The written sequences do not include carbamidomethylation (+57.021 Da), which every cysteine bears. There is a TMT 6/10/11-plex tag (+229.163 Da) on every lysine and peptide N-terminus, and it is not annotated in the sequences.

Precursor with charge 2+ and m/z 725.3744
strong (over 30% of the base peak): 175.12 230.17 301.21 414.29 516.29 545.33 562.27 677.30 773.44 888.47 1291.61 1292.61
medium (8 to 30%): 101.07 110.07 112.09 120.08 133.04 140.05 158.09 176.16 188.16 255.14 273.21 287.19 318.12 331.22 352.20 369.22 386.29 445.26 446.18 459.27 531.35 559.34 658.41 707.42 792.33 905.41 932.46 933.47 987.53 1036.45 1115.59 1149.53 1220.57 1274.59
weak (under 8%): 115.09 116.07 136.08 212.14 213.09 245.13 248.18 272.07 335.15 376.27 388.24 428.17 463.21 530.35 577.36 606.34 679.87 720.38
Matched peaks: 175.12 [y1 +R]; 335.15 [y2 +C]; 463.21 [y3 +Q]; 562.27 [y4 +V]; 677.30 [y5 +D]; 792.33 [y6 +D]; 905.41 [y7 +L]; 1036.45 [y8 +M]; 1149.53 [y9 +I]; 301.21 [b1 +A]; 414.29 [b2 +I]; 545.33 [b3 +M]; 658.41 [b4 +L]; 773.44 [b5 +D]; 888.47 [b6 +D]; 987.53 [b7 +V]; 1115.59 [b8 +Q]; 158.09 [y1-NH3]; 318.12 [y2-NH3]; 446.18 [y3-NH3]; 273.21 [a1]; 386.29 [a2]; 245.13 [internal IM]; 101.07 [imm(Q)]; 112.09 [imm(R-NH3)]; 133.04 [imm(C(cam))]; 230.17 [tag ion]
Best candidate: AIMLDDVQCR
Confidence: 0.99
Modifications: only the fixed ones
Molecular formula: C57[13C]4H105N16[15N]O19S2
Theoretical neutral mass: 1448.7319 Da
Precursor neutral mass: 1448.734 Da

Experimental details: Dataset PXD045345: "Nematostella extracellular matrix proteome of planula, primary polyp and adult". The analysed material came from Nematostella vectensis. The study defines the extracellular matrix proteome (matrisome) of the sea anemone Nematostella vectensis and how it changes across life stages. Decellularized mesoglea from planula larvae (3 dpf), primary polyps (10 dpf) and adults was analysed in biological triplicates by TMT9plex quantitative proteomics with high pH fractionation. Experimental condition: material: decellularized mesoglea (extracellular matrix). Digestion enzyme: trypsin. Note that the instrument was Q Exactive.